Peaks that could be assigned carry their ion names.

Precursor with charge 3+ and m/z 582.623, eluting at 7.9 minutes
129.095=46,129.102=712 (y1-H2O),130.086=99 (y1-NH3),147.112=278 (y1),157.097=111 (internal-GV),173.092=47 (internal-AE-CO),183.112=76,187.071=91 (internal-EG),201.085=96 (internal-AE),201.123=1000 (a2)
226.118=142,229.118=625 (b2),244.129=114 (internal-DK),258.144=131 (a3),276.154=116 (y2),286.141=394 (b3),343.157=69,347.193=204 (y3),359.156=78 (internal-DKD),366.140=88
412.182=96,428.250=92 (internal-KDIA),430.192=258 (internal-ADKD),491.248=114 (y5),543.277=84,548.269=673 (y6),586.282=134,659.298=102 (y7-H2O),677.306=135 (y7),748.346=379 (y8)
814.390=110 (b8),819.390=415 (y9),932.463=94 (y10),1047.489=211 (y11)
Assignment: VEGVADKDIAAEGGSAEK [high]
Elemental formula: C72H120N20O30
Calculated mass: 1744.8479 Da
Explained intensity: 90%
Cleavages seen: 12 of 17
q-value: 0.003
Observed mass: 1744.847 Da
Stretches of unproven order: V1-E2, V4-K7, G14-S15

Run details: Source organism: Arabidopsis thaliana. The study asks which kinases phosphorylate the plant transcriptional co-regulator RCD1 and where. Recombinant GST-RCD1 was phosphorylated in vitro by each of four photoregulatory protein kinases (PPK1-4) or left without kinase, and phosphopeptides were mapped by LC-MS/MS; an in vivo immunoprecipitate of RCD1 from Arabidopsis was also analysed. In vitro kinase assay with GST-RCD1 and GST-PPKs; SDS-PAGE, in-gel trypsin digestion, TiO2 phosphopeptide enrichment. Experimental condition: material: recombinant GST-RCD1 protein; treatment: in vitro kinase assay with GST-PPK3; extract: TiO2 phosphopeptide enrichment. The protease used was trypsin. Peptides were fragmented with HCD and the spectra were recorded on Q Exactive HF.